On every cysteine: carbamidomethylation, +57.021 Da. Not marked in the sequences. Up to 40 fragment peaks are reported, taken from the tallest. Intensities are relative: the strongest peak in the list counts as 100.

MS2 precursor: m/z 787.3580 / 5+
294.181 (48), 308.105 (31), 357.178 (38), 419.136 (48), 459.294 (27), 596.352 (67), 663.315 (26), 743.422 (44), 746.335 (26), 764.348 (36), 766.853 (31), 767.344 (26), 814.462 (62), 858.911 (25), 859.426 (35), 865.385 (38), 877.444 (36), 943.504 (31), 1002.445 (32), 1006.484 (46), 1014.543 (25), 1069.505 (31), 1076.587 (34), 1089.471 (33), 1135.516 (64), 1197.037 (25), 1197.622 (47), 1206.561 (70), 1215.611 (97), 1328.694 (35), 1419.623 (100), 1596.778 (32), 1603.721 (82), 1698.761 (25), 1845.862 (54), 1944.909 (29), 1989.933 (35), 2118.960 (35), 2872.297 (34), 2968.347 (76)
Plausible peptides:
* VEQFCITSPHDNLSWEMFDHMISNAEAFHQALK (confidence 90%)
Matched intensity: 35%
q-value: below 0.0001
Protein match: serine--tRNA ligase (G4VIZ9)
Protein positions: 333-365
Order taken from the database: V1-Q3, F4-S8, P9-W15, M17-D19, H20-M21, S23-N24, Q30-K33
Fragment ions:
- b3, 357.178
- y4, 459.294
- y5, 596.352
- y6, 743.422
- y7, 814.462
- y8, 943.504
- y9, 1014.543
- y11, 1215.611
- y12, 1328.694
- y14, 1596.778
- y17, 1989.933
- y18, 2118.960
- y25, 2968.347

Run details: Material from Schistosoma mansoni was analysed. Experimental condition: material: male head; time: adult, 45 days after mouse infection; sex: male. Protein cleavage by trypsin.